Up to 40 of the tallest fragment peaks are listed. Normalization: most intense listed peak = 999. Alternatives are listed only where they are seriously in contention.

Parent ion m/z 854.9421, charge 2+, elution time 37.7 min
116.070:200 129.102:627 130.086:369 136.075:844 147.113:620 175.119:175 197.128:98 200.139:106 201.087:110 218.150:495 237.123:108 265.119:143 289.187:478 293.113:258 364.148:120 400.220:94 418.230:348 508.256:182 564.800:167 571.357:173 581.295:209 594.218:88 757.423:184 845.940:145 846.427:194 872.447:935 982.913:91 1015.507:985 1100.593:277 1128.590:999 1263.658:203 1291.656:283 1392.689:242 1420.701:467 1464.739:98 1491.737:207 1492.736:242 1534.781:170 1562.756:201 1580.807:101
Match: RLTSLGEDE[+14.0157]LYEAAK (fairly high, 90%)
Modified residues: methylation on E9 | Molecular formula: C74H121N19O27 | Calculated mass: 1707.8679 Da | Bonds covered: 9 of 14 | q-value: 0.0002 | Precursor neutral mass: 1707.870 Da
Fragment matches: y1-H2O = 129.102; y1-NH3 = 130.086; Y immonium = 136.075; y1 = 147.113; y2-H2O = 200.139; internal EA = 201.087; y2 = 218.150; internal YE-CO = 265.119; y3 = 289.187; internal YE = 293.113; internal YEA = 364.148; y4-H2O = 400.220; y4 = 418.230; b9^2 = 508.256; b10^2 = 564.800; b5 = 571.357; y5 = 581.295; b7 = 757.423; precursor-H2O^2 = 845.940; precursor-NH3^2 = 846.427; b8 = 872.447; b9 = 1015.507; a10 = 1100.593; b10 = 1128.590; a11 = 1263.658; b11 = 1291.656; b12 = 1420.701; b13 = 1491.737; b13 isotope = 1492.736; y14-H2O = 1534.781; b14 = 1562.756

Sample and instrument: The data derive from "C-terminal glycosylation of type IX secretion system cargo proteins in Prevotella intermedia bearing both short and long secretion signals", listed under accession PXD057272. The specimen is from Prevotella intermedia ATCC 25611 = DSM 20706. Sample conditions: strain: ATCC 25611; medium: brain-heart infusion and tryptic soy broth with hemin, vitamin K and cysteine; time: 24 h growth. Proteolysis was carried out with trypsin. Instrument of acquisition: Orbitrap Fusion Lumos.